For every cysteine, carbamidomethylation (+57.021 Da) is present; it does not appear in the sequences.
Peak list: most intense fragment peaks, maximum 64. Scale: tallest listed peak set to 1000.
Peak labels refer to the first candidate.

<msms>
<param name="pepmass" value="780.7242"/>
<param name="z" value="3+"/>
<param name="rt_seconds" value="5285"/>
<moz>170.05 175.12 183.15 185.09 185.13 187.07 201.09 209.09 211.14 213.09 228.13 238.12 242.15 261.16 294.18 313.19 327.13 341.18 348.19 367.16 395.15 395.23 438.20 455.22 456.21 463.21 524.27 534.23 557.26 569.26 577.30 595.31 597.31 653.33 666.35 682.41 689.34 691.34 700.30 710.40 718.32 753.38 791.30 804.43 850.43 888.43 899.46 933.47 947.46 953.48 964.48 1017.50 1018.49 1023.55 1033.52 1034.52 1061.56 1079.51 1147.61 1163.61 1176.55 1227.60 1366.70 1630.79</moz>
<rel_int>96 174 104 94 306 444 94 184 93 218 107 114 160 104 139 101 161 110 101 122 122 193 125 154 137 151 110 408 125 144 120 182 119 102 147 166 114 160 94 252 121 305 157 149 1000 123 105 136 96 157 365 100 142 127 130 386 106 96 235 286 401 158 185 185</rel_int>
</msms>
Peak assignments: [(850.43, "y8"), (1176.55, "y11"), (964.48, "y9"), (185.13, "b2"), (753.38, "y7"), (710.40, "b6"), (1147.61, "b10-NH3"), (395.23, "y3"), (1630.79, "y15"), (595.31, "y5"), (682.41, "a6"), (327.13, "internal NPD"), (455.22, "internal PDKN"), (666.35, "y6"), (294.18, "y2"), (456.21, "internal PSAAE"), (557.26, "internal PSAAET"), (577.30, "y5-H2O"), (341.18, "internal PDK"), (524.27, "y4"), (313.19, "internal ALQ"), (947.46, "y9-NH3"), (1079.51, "y10")]
ID: LALQFHPDKNPDNPSAAETFK
Confidence: 99%
Not ruled out: none found
Modifications: none | Molecular formula: C105H158N28O33 | Calculated mass: 2339.1546 Da | Precursor mass error: -1.6 ppm | Cleavages seen: 12 of 20 | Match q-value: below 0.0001 | Protein: J domain-containing protein (A0A5K4FAX5) | Position in protein: 41-61 | Species: Schistosoma mansoni | Order not shown by the fragments: L1-A2, L3-H6, P7-N10, F20-K21

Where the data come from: Species: Schistosoma mansoni. The study maps the proteins of the esophagus and gut of adult Schistosoma mansoni to find vaccine candidates targeted by protective immunity. Dissected esophageal fragments and male heads were compared by shotgun proteomics with the posterior third of the male body, used as a reference proteome for relative quantification. Conditions of this sample: material: male posterior third (back end); time: adult, 45 days after mouse infection; sex: male. The digesting enzyme was trypsin.